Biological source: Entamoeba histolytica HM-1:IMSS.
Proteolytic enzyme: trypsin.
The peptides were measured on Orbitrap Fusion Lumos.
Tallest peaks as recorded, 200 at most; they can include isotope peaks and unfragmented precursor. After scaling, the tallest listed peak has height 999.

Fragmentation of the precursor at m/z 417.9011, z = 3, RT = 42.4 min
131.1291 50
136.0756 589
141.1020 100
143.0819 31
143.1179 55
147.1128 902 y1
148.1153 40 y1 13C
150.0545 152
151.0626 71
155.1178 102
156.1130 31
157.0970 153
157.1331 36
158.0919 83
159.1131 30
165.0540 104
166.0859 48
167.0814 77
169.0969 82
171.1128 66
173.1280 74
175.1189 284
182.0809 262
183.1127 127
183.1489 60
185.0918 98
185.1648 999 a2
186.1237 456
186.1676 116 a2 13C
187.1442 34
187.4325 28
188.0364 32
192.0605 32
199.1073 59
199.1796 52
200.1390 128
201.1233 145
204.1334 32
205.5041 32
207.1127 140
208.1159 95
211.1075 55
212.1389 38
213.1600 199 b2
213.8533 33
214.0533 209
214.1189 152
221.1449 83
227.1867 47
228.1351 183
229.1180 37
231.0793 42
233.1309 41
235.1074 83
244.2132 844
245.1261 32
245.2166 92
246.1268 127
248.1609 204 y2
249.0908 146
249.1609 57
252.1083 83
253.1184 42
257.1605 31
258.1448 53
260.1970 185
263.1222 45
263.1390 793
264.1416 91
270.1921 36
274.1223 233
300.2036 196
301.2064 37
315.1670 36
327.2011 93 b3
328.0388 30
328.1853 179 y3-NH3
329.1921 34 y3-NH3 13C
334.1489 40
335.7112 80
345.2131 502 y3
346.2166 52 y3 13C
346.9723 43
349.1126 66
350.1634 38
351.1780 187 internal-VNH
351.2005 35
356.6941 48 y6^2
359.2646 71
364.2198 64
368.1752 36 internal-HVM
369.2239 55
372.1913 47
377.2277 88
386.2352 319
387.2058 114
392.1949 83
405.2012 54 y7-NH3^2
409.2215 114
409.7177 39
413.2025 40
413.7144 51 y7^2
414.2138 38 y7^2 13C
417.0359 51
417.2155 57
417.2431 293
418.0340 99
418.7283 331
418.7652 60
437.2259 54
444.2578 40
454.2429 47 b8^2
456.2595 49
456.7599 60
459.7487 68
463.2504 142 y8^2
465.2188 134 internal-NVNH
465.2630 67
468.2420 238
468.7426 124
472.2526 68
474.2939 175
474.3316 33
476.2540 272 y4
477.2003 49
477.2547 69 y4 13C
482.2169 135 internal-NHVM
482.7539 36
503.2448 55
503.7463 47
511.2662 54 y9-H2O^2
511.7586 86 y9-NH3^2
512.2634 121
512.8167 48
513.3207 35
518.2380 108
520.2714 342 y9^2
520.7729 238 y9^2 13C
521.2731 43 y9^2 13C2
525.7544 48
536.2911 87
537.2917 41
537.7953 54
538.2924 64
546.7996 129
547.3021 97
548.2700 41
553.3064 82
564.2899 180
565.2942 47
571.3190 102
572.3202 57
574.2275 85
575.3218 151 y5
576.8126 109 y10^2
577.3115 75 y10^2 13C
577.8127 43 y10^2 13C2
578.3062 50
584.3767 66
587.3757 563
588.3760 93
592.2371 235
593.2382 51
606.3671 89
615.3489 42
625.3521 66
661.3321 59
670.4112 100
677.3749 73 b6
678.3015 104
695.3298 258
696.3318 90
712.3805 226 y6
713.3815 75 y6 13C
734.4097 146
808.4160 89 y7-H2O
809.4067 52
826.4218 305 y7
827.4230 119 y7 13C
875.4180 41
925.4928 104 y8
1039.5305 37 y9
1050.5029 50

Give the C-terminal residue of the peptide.
Residue: lysine (K).

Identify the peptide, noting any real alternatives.
VINVNHVMPTK
Estimated confidence: 99%
Runners-up: -
Apparently also in the isolation window: TM[Oxidation]LDVIK (2+, m/z 418.23): 249.0908 is b2, 260.1970 is y2, 359.2646 is y3, 474.2939 is y4, 477.2003 is b4, 587.3757 is y5, 734.4097 is y6